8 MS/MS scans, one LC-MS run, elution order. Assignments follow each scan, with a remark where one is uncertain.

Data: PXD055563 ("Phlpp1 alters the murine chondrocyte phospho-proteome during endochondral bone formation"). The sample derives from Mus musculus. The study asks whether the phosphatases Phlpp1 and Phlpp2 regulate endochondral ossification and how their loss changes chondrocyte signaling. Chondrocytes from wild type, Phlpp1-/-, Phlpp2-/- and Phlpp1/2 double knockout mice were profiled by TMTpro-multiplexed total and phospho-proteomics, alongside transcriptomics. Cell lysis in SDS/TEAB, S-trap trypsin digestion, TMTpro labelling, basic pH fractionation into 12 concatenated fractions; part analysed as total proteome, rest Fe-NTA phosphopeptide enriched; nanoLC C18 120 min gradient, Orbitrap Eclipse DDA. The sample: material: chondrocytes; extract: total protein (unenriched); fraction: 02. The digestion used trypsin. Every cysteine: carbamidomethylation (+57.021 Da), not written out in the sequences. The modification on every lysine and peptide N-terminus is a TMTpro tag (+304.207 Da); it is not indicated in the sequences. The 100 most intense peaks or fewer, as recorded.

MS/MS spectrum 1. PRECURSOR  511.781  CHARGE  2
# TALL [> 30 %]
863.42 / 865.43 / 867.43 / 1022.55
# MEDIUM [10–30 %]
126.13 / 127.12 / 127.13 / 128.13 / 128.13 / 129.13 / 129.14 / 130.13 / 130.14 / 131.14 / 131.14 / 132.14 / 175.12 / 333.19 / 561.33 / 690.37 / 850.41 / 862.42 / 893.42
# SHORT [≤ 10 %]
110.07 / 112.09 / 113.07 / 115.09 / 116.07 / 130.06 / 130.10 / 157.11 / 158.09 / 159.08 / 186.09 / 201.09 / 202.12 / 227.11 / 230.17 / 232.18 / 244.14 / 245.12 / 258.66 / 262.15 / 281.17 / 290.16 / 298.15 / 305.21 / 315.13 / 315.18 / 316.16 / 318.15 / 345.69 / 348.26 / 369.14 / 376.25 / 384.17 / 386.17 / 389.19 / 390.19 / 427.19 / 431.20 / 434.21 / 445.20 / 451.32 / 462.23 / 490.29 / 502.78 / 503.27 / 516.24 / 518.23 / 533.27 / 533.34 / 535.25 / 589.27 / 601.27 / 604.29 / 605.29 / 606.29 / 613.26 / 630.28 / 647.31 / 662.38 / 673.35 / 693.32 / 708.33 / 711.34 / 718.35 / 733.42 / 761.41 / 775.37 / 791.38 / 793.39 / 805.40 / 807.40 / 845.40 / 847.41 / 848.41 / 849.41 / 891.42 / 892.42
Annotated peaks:
y1 175.12
y2 262.15
y3 333.19
y4 462.23
y5 533.27
y6 647.31
b1 376.25
b2 490.29
b3 561.33
b4 690.37
b5 761.41
y1-H2O 157.11
y1-NH3 158.09
y2-H2O 244.14
y2-NH3 245.12
y3-H2O 315.18
y3-NH3 316.16
y4-NH3 445.20
y5-NH3 516.24
y6-NH3 630.28
b4-NH3 673.35
a1 348.26
a3 533.34
a4 662.38
a5 733.42
prec-H2O++ 502.78
prec-NH3++ 503.27
prec 1022.55
internal NAE 315.13
R-NH3 immonium 112.09
tag ion 305.21
reporter ion 126.13
reporter ion 127.12
reporter ion 127.13
reporter ion 128.13
reporter ion 128.13
reporter ion 129.13
reporter ion 129.14
reporter ion 130.13
reporter ion 130.14
reporter ion 131.14
reporter ion 131.14
reporter ion 132.14
Best match: ANAEASR
Chance of being right: 99%
Elemental formula: C35[13C]7H72N12[15N]2O15
Matched intensity: 59%
Bond coverage: 6 of 6
From protein: Polyglutamine-binding protein 1 (Pqbp1, Q91VJ5)
Residues: 252-258
Measured neutral mass: 1021.547 Da

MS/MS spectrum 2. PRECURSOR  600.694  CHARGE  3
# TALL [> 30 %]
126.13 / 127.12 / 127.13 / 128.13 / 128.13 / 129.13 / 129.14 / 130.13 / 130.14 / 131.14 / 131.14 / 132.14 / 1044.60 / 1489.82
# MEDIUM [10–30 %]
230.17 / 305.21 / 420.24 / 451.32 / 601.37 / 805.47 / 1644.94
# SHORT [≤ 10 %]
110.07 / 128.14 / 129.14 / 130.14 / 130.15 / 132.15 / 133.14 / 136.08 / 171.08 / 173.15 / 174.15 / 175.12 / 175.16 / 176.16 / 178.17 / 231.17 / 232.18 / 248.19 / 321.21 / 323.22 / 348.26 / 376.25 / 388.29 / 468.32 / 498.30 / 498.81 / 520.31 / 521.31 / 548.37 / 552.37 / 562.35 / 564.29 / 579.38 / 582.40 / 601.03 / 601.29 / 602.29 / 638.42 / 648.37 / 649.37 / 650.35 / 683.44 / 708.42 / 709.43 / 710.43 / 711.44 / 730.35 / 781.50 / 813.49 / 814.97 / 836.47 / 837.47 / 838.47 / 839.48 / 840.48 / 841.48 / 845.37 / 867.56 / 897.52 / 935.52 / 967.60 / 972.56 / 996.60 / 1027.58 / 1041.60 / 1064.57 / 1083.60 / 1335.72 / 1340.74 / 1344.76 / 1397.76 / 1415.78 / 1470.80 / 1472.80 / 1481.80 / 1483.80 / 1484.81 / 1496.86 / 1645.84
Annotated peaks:
y2 579.38
y3 708.42
y4 805.47
b3++ 498.30
y2-NH3 562.35
a3 967.60
tag ion 305.21
reporter ion 126.13
reporter ion 127.12
reporter ion 127.13
reporter ion 128.13
reporter ion 128.13
reporter ion 128.14
reporter ion 129.13
reporter ion 129.14
reporter ion 129.14
reporter ion 130.13
reporter ion 130.14
reporter ion 130.14
reporter ion 130.15
reporter ion 131.14
reporter ion 131.14
reporter ion 132.14
reporter ion 132.15
reporter ion 133.14
b3++ 13C 498.81
Best match: KEEPEKQ
Chance of being right: 90%
Elemental formula: C61[13C]21H137N13[15N]6O24
Matched intensity: 76%
Bond coverage: 3 of 6
From protein: Iron-sulfur cluster assembly enzyme ISCU (Iscu, Q9D7P6)
Residues: 162-168
Measured neutral mass: 1799.060 Da

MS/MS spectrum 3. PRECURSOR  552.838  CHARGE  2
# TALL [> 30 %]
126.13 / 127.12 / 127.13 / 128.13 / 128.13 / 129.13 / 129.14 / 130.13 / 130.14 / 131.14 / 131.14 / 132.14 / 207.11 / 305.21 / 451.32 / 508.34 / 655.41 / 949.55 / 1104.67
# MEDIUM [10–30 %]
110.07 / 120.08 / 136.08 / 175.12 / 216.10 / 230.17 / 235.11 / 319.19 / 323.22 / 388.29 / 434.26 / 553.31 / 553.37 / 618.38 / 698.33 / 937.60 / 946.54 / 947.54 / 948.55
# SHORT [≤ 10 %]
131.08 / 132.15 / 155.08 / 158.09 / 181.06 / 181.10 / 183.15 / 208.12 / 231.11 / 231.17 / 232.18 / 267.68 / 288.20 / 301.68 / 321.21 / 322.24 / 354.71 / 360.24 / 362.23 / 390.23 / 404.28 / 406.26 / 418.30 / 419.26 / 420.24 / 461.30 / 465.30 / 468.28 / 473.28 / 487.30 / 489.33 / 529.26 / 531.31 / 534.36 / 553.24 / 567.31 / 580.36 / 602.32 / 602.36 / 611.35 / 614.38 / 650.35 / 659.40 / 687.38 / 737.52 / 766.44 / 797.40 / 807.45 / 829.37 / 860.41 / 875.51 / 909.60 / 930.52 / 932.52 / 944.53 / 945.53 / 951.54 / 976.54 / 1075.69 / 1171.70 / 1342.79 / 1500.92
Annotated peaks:
y1 175.12
y4 487.30
y6 687.38
b1 418.30
b2 489.33
b3 618.38
y1-NH3 158.09
prec 1104.67
tag ion 305.21
reporter ion 126.13
reporter ion 127.12
reporter ion 127.13
reporter ion 128.13
reporter ion 128.13
reporter ion 129.13
reporter ion 129.14
reporter ion 130.13
reporter ion 130.14
reporter ion 131.14
reporter ion 131.14
reporter ion 132.14
reporter ion 132.15
Best match: IAEIQAR
Chance of being right: 45%
Other candidates: LAELQAR - 45%
Measured neutral mass: 1103.661 Da

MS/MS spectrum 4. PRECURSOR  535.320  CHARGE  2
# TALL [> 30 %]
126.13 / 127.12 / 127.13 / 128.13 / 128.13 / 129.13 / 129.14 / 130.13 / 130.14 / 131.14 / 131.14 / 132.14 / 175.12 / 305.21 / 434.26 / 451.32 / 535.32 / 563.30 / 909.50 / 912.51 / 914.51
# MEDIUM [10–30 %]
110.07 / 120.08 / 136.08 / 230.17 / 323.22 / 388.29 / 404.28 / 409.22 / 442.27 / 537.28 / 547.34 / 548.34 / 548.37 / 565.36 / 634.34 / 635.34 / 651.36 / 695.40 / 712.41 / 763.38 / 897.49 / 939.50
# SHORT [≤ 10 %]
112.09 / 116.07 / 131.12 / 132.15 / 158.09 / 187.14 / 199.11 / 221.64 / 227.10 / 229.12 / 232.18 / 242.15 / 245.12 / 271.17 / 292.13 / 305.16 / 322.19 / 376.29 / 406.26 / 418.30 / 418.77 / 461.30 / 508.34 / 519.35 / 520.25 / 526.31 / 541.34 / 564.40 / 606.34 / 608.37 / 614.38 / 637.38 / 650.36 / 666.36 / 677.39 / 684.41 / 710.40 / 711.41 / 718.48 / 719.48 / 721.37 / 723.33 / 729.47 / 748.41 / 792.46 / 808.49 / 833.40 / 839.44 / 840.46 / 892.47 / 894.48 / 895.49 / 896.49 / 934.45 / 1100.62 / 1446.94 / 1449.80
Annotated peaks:
y1 175.12
y6 666.36
b1 404.28
b2 461.30
b3 608.37
b4 695.40
b5 808.49
y1-NH3 158.09
y2-NH3 245.12
b4-H2O 677.39
a1 376.29
prec-H2O++ 526.31
prec++ 535.32
R-NH3 immonium 112.09
F immonium 120.08
tag ion 305.21
reporter ion 126.13
reporter ion 127.12
reporter ion 127.13
reporter ion 128.13
reporter ion 128.13
reporter ion 129.13
reporter ion 129.14
reporter ion 130.13
reporter ion 130.14
reporter ion 131.14
reporter ion 131.14
reporter ion 132.14
reporter ion 132.15
Best match: VGFSLSR
Chance of being right: 90%
Elemental formula: C42[13C]7H81N11[15N]2O13
Matched intensity: 59%
Bond coverage: 6 of 6
From protein: Protein GPR108 (Gpr108, Q91WD0)
Residues: 83-89
Measured neutral mass: 1068.625 Da
Probable co-eluting peptide: EEAESTLQSFR (3+, m/z 534.28): y2 322.19, y3 409.22, y4 537.28, b2 563.30, b3 634.34, y5 650.36, b4 763.38

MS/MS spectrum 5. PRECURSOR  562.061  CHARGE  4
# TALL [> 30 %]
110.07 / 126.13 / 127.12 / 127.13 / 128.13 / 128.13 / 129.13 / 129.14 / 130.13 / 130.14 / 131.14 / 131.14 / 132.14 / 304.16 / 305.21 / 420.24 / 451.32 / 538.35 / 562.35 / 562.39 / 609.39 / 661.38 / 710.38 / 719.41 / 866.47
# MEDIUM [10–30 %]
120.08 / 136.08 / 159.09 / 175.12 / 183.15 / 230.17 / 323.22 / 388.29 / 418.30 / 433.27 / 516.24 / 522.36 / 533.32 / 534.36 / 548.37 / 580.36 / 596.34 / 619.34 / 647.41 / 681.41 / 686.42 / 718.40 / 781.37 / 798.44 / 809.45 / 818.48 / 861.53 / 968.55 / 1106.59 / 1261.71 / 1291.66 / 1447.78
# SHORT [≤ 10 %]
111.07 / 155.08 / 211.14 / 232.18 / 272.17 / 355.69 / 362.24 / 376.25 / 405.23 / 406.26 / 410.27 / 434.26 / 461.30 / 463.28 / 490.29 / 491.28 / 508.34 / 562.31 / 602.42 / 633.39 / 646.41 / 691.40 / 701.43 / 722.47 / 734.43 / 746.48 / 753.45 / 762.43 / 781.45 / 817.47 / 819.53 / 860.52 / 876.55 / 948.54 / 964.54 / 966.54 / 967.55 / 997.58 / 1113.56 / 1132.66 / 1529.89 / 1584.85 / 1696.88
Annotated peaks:
y1 175.12
y2 304.16
y4 516.24
y5 948.54
y7 1132.66
y8 1261.71
y9 1447.78
y10 1584.85
b1 420.24
b2 533.32
b3 661.38
b4 798.44
b6 1113.56
a3 633.39
internal EALK 746.48
H immonium 110.07
W immonium 159.09
tag ion 305.21
reporter ion 126.13
reporter ion 127.12
reporter ion 127.13
reporter ion 128.13
reporter ion 128.13
reporter ion 129.13
reporter ion 129.14
reporter ion 130.13
reporter ion 130.14
reporter ion 131.14
reporter ion 131.14
reporter ion 132.14
H immonium 13C 111.07
Best match: DIQHWEALKPDER
Chance of being right: 99%
Elemental formula: C88[13C]14H159N23[15N]4O29
Matched intensity: 54%
Bond coverage: 10 of 12
From protein: Ribonucleoside-diphosphate reductase subunit M2 (Rrm2, P11157)
Residues: 113-125
Measured neutral mass: 2244.215 Da

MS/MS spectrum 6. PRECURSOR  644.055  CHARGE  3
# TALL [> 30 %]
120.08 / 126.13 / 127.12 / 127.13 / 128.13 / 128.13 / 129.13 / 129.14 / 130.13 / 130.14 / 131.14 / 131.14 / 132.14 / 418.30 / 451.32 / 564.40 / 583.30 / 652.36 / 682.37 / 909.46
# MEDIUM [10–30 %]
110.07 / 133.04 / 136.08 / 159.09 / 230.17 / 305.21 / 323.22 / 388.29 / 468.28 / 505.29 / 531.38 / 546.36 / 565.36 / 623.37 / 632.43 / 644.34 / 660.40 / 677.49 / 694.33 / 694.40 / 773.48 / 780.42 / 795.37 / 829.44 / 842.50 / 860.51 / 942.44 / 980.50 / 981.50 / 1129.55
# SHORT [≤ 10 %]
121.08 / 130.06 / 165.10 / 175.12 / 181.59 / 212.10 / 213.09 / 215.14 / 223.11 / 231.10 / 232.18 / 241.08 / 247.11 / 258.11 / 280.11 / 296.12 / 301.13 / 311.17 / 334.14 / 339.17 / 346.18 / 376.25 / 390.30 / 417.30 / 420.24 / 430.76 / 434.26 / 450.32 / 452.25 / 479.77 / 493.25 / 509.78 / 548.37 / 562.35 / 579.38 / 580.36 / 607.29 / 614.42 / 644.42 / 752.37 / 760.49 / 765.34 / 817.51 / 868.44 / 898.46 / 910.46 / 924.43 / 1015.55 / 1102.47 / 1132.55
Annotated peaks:
y1 451.32
y2 564.40
y3 677.49
b1 418.30
b2 546.36
b3 660.40
b4 773.48
b5 860.51
b5-H2O 842.50
a1 390.30
Y immonium 136.08
tag ion 305.21
reporter ion 126.13
reporter ion 127.12
reporter ion 127.13
reporter ion 128.13
reporter ion 128.13
reporter ion 129.13
reporter ion 129.14
reporter ion 130.13
reporter ion 130.14
reporter ion 131.14
reporter ion 131.14
reporter ion 132.14
Best match: LQNLSYTEILK
Chance of being right: 99%
Elemental formula: C76[13C]14H150N16[15N]4O25
Matched intensity: 52%
Bond coverage: 8 of 10
From protein: Engulfment and cell motility protein 1 (Elmo1, Q8BPU7)
Residues: 506-516
Measured neutral mass: 1929.143 Da

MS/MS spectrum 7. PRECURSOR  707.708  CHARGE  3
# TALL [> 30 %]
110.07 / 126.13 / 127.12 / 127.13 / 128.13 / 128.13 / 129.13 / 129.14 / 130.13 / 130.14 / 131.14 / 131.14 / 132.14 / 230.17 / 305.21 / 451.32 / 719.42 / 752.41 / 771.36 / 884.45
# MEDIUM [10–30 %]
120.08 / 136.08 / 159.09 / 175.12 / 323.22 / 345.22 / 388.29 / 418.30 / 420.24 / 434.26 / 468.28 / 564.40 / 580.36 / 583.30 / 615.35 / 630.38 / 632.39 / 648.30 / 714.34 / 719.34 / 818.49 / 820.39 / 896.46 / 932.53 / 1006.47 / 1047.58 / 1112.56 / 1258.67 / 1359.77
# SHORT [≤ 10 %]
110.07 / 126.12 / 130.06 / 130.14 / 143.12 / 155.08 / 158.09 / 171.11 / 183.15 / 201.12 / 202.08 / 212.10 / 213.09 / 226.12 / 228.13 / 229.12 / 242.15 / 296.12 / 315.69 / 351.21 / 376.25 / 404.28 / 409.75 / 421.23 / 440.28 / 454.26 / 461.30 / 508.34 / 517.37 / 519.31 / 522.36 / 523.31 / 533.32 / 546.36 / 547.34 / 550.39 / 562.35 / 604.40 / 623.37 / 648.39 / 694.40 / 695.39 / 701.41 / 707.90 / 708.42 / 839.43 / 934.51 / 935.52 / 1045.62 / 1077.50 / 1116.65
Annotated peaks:
y1 451.32
y2 580.36
y3 695.39
y4 752.41
y6 896.46
b1 468.28
b2 583.30
b3 714.34
b4 771.36
b5 884.45
b7 1112.56
y2-H2O 562.35
a1 440.28
internal GSG 202.08
Y immonium 136.08
tag ion 305.21
reporter ion 126.12
reporter ion 126.13
reporter ion 127.12
reporter ion 127.13
reporter ion 128.13
reporter ion 128.13
reporter ion 129.13
reporter ion 129.14
reporter ion 130.13
reporter ion 130.14
reporter ion 130.14
reporter ion 131.14
reporter ion 131.14
reporter ion 132.14
Best match: YDMGILDLGSGDEK
Chance of being right: 99%
Elemental formula: C80[13C]14H151N17[15N]4O31S
Matched intensity: 63%
Bond coverage: 11 of 13
From protein: Protein strawberry notch homolog 1 (Sbno1, Q689Z5)
Residues: 1139-1152
Measured neutral mass: 2120.102 Da

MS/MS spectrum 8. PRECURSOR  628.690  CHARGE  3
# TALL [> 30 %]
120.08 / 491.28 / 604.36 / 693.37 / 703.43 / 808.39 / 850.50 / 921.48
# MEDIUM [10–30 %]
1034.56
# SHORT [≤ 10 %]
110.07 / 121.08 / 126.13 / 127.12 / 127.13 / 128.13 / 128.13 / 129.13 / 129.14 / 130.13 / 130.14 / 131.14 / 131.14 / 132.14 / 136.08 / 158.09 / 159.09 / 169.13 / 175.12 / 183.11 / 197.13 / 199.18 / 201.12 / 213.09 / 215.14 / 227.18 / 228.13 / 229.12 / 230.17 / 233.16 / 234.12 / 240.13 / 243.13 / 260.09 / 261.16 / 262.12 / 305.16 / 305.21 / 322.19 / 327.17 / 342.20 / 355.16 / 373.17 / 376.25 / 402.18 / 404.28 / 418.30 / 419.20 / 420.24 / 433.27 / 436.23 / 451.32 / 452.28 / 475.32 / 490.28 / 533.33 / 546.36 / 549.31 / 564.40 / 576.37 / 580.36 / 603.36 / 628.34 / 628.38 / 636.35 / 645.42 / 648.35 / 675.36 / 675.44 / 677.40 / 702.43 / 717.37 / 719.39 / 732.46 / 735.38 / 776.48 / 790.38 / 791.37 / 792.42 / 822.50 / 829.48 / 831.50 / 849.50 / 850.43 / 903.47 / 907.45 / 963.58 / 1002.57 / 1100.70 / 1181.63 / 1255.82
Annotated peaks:
y1 175.12
y2 322.19
y3 436.23
y4 549.31
y5 636.35
y6 693.37
y7 808.39
y8 921.48
y9 1034.56
y10 1181.63
b1 376.25
b2 491.28
b3 604.36
b4 703.43
b5 850.50
b6 963.58
y1-NH3 158.09
y2-NH3 305.16
y3-NH3 419.20
y6-H2O 675.36
y7-H2O 790.38
y7-NH3 791.37
y8-H2O 903.47
a3 576.37
a4 675.44
a5 822.50
internal SI-H2O 183.11
internal LL-CO 199.18
internal SI 201.12
internal LL 227.18
internal IN 228.13
internal DI 229.12
internal FL-CO 233.16
internal NF-CO 234.12
internal DGS 260.09
internal FL 261.16
internal NF 262.12
internal LLD 342.20
internal LDGS 373.17
F immonium 120.08
tag ion 305.21
reporter ion 126.13
reporter ion 127.12
reporter ion 127.13
reporter ion 128.13
reporter ion 128.13
reporter ion 129.13
reporter ion 129.14
reporter ion 130.13
reporter ion 130.14
reporter ion 131.14
reporter ion 131.14
reporter ion 132.14
F immonium 13C 121.08
Best match: ADIVFLLDGSINFR
Chance of being right: 99%
Elemental formula: C81[13C]7H139N19[15N]2O24
Matched intensity: 84%
Bond coverage: 13 of 13
From protein: Collagen alpha-3(VI) chain (Col6a3, E9PWQ3)
Residues: 1635-1648
Measured neutral mass: 1883.048 Da